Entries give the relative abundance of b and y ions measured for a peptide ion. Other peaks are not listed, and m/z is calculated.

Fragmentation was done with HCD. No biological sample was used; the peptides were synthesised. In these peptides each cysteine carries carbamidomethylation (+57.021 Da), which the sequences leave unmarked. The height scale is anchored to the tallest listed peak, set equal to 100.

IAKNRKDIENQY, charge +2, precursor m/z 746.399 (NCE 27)
```text
mz 655.862 abund 100 [b(11)++],
mz 1068.616 abund 25 [b(9)],
mz 591.833 abund 24 [b(10)++],
mz 826.489 abund 22 [b(7)],
mz 1182.659 abund 18 [b(10)],
mz 654.339 abund 16 [y(10)++],
mz 939.573 abund 15 [b(8)],
mz 689.857 abund 14 [y(11)++],
mz 310.140 abund 10 [y(2)],
mz 711.462 abund 10 [b(6)],
mz 1179.575 abund 8 [y(9)],
mz 424.183 abund 8 [y(3)],
mz 534.812 abund 8 [b(9)++],
mz 666.309 abund 5 [y(5)],
mz 553.225 abund 3 [y(4)],
mz 1307.670 abund 3 [y(10)],
mz 909.431 abund 3 [y(7)],
mz 1065.532 abund 3 [y(8)],
mz 185.128 abund 2 [b(2)]
```

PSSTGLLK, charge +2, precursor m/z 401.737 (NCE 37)
```text
mz 147.113 abund 100 [y(1)],
mz 260.197 abund 76 [y(2)],
mz 705.414 abund 61 [y(7)],
mz 185.092 abund 28 [b(2)],
mz 618.382 abund 24 [y(6)],
mz 430.302 abund 22 [y(4)],
mz 531.350 abund 14 [y(5)],
mz 430.193 abund 10 [b(5)],
mz 373.281 abund 10 [y(3)],
mz 543.277 abund 7 [b(6)],
mz 272.124 abund 7 [b(3)],
mz 373.172 abund 5 [b(4)]
```

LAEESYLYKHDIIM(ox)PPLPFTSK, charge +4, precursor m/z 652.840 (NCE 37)
```text
mz 579.314 abund 100 [y(5)],
mz 886.503 abund 88 [y(8)],
mz 185.128 abund 46 [b(2)],
mz 789.451 abund 31 [y(7)],
mz 675.322 abund 28 [b(11)++],
mz 335.193 abund 25 [y(3)],
mz 443.755 abund 21 [y(8)++],
mz 234.145 abund 18 [y(2)],
mz 147.113 abund 13 [y(1)],
mz 692.398 abund 12 [y(6)],
mz 314.171 abund 11 [b(3)],
mz 482.261 abund 10 [y(4)],
mz 290.160 abund 7 [y(5)++],
mz 731.864 abund 6 [b(12)++],
mz 1033.539 abund 5 [y(9)],
mz 806.393 abund 5 [b(7)],
mz 395.229 abund 4 [y(7)++],
mz 443.214 abund 3 [b(4)],
mz 693.309 abund 3 [b(6)],
mz 1349.637 abund 3 [b(11)],
mz 861.924 abund 2 [b(14)++],
mz 574.952 abund 2 [b(14)+++],
mz 617.809 abund 2 [b(10)++],
mz 821.415 abund 2 [b(21)+++],
mz 530.246 abund 2 [b(5)],
mz 517.273 abund 2 [y(9)++]
```

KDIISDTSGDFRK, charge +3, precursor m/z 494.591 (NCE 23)
```text
mz 405.709 abund 100 [y(7)++],
mz 677.336 abund 78 [y(12)++],
mz 355.185 abund 39 [y(6)++],
mz 225.645 abund 26 [y(3)++],
mz 619.822 abund 25 [y(11)++],
mz 622.331 abund 23 [y(5)],
mz 672.356 abund 23 [b(6)],
mz 311.669 abund 23 [y(5)++],
mz 563.280 abund 21 [y(10)++],
mz 506.738 abund 21 [y(9)++],
mz 709.363 abund 17 [y(6)],
mz 450.282 abund 13 [y(3)],
mz 244.129 abund 13 [b(2)],
mz 470.297 abund 11 [b(4)],
mz 357.213 abund 11 [b(3)],
mz 387.206 abund 8 [b(7)++],
mz 147.113 abund 8 [y(1)],
mz 668.331 abund 7 [b(12)++],
mz 463.222 abund 7 [y(8)++],
mz 773.404 abund 6 [b(7)],
mz 565.309 abund 6 [y(4)],
mz 1012.469 abund 5 [y(9)],
mz 283.158 abund 4 [y(4)++],
mz 810.410 abund 3 [y(7)],
mz 1032.484 abund 3 [b(10)],
mz 557.329 abund 3 [b(5)],
mz 925.437 abund 2 [y(8)],
mz 303.214 abund 2 [y(2)],
mz 336.682 abund 2 [b(6)++],
mz 235.652 abund 1 [b(4)++],
mz 1125.553 abund 1 [y(10)],
mz 860.436 abund 1 [b(8)],
mz 279.168 abund 1 [b(5)++],
mz 430.722 abund 1 [b(8)++]
```